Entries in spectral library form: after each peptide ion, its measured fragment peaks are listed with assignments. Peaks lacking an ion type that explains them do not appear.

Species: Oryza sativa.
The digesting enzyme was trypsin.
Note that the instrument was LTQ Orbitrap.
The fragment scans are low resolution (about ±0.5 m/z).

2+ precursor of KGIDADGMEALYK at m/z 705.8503
- 281.39 (I=8) (b3-H2O)
- 299.27 (I=7) (b3)
- 310.27 (I=33) (y2)
- 396.41 (I=11) (b4-H2O)
- 414.36 (I=30) (b4)
- 423.29 (I=12) (y3)
- 485.34 (I=10) (b5)
- 494.35 (I=32) (y4)
- 583.28 (I=11) (b6-NH3)
- 600.37 (I=54) (b6)
- 601.36 (I=8) (b6 M+1)
- 623.41 (I=22) (y5)
- 632.98 (I=8) (b12²⁺ or y12-H2O²⁺)
- 811.40 (I=68) (y7)
- 812.51 (I=21) (y7 M+1)
- 917.42 (I=36) (b9)
- 918.45 (I=14) (b9 M+1)
- 926.48 (I=37) (y8)
- 927.48 (I=14) (y8 M+1)
- 988.35 (I=45) (b10)
- 989.37 (I=17) (b10 M+1)
- 997.36 (I=70) (y9)
- 998.49 (I=22) (y9 M+1)
- 1073.51 (I=7) (a11)
- 1083.52 (I=15) (b11-H2O)
- 1101.45 (I=100) (b11)
- 1102.42 (I=36) (b11 M+1)
- 1112.57 (I=32) (y10)
- 1113.56 (I=9) (y10 M+1)
- 1225.54 (I=11) (y11)
- 1264.64 (I=48) (b12)
- 1282.59 (I=69) (y12)
- 1283.56 (I=36) (y12 M+1)
Probability correct: 99%

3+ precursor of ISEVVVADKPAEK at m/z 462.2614
- 173.11 (I=2) (a2)
- 201.12 (I=4) (b2)
- 444.26 (I=4) (y4)
- 478.93 (I=2) (y9²⁺)
- 528.37 (I=10) (b5 or y10²⁺)
- 592.95 (I=70) (y11²⁺)
- 627.37 (I=5) (b6)
- 636.42 (I=100) (y12²⁺)
Probability correct: 99%

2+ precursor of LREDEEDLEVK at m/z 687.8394
- 246.18 (I=10) (y2)
- 253.23 (I=2) (b2-NH3)
- 270.25 (I=3) (b2)
- 399.09 (I=2) (b3)
- 488.29 (I=24) (y4)
- 514.32 (I=14) (b4)
- 603.31 (I=7) (y5)
- 643.39 (I=6) (b5)
- 732.40 (I=3) (y6)
- 772.34 (I=7) (b6)
- 861.55 (I=5) (y7)
- 887.32 (I=72) (b7)
- 888.34 (I=9) (b7 M+1)
- 1000.46 (I=19) (b8)
- 1001.50 (I=3) (b8 M+1)
- 1105.50 (I=4) (y9)
- 1129.42 (I=100) (b9)
- 1130.53 (I=11) (b9 M+1)
- 1228.48 (I=36) (b10)
- 1229.40 (I=6) (b10 M+1)
Probability correct: 99%

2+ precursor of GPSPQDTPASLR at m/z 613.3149
- 242.16 (I=3) (b3)
- 375.26 (I=3) (y3)
- 444.16 (I=2) (y8²⁺)
- 483.99 (I=9) (y9-H2O²⁺)
- 492.78 (I=100) (y9²⁺)
- 527.32 (I=35) (y10-H2O²⁺)
- 536.32 (I=25) (y10²⁺)
- 543.31 (I=29) (y5)
- 544.25 (I=1) (y5 M+1)
- 564.32 (I=3) (b6-H2O)
- 582.33 (I=9) (b6)
- 584.77 (I=2) (y11²⁺)
- 604.23 (I=27) (parent-H2O²⁺)
- 644.39 (I=22) (y6)
- 665.19 (I=7) (b7-H2O)
- 683.28 (I=5) (b7)
- 759.40 (I=18) (y7)
- 887.54 (I=4) (y8)
- 984.43 (I=19) (y9)
- 1071.47 (I=8) (y10)
Probability correct: 99%

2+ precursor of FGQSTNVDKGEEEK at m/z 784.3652
- 258.21 (I=11) (y2-H2O)
- 276.07 (I=9) (y2)
- 405.32 (I=7) (y3)
- 591.29 (I=40) (y5)
- 618.18 (I=21) (b6-NH3 or y11²⁺)
- 682.36 (I=12) (y12²⁺)
- 701.19 (I=14) (y6-H2O)
- 710.78 (I=15) (y13²⁺)
- 717.16 (I=7) (b7-NH3)
- 719.33 (I=100) (y6)
- 720.44 (I=21) (y6 M+1)
- 734.09 (I=13) (b7)
- 775.20 (I=39) (parent-H2O²⁺)
- 816.38 (I=9) (y7-H2O)
- 831.28 (I=6) (b8-H2O)
- 832.25 (I=8) (b8-NH3)
- 834.33 (I=42) (y7)
- 835.41 (I=7) (y7 M+1)
- 849.07 (I=30) (b8)
- 933.29 (I=15) (y8)
- 977.26 (I=7) (b9)
- 1030.51 (I=8) (y9-NH3)
- 1047.40 (I=37) (y9)
- 1048.37 (I=7) (y9 M+1)
- 1131.30 (I=5) (y10-NH3)
- 1148.49 (I=23) (y10)
- 1149.54 (I=5) (y10 M+1)
- 1163.46 (I=23) (b11)
- 1164.53 (I=6) (b11 M+1)
- 1217.47 (I=6) (y11-H2O)
- 1235.49 (I=35) (y11)
- 1236.49 (I=15) (y11 M+1)
- 1274.53 (I=8) (b12-H2O)
- 1292.39 (I=39) (b12)
- 1293.49 (I=18) (b12 M+1)
- 1421.45 (I=28) (b13)
- 1422.64 (I=11) (b13 M+1)
Probability correct: 99%